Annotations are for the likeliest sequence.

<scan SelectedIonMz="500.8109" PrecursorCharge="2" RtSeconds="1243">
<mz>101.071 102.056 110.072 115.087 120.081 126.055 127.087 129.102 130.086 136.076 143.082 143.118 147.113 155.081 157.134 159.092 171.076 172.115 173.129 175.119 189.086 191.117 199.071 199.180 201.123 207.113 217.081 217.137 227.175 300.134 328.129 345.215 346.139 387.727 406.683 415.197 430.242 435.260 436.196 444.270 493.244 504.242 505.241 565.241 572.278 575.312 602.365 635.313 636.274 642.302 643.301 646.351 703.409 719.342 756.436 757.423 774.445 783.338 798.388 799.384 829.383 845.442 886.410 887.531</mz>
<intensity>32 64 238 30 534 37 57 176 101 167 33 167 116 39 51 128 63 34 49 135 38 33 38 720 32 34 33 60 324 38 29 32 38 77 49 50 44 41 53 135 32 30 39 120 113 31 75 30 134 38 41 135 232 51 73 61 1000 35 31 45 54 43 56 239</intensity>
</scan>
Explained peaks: y1-18 = 129.102 | y1-17 = 130.086 | y1 = 147.113 | a2 = 199.180 | b2 = 227.175 | y3 = 345.215 | y7^2+ = 387.727 | int(ATTR) = 430.242 | y8-18^2+ = 435.260 | y8^2+ = 444.270 | y5 = 602.365 | y6 = 703.409 | y7-18 = 756.436 | y7-17 = 757.423 | y7 = 774.445 | y8 = 887.531
Sequences that fit:
1. ILATTRPTK (99%)
PTMs: none | Formula: C44H81N13O13 | Theoretical neutral mass: 999.6077 Da | Error: -0.4 ppm | Share of listed intensity explained: 50% | Bonds covered: 6 of 8 | Protein: Protein NDNF (NDNF, Q8TB73) | Residues: 433-441

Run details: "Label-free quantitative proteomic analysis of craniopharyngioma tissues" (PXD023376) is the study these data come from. Biological source: Homo sapiens. Recorded for this sample: material: tumor tissue; clinical group: adamantinomatous craniopharyngioma. Protease used: trypsin. Peptides were fragmented with HCD and the spectra were recorded on Q Exactive Plus.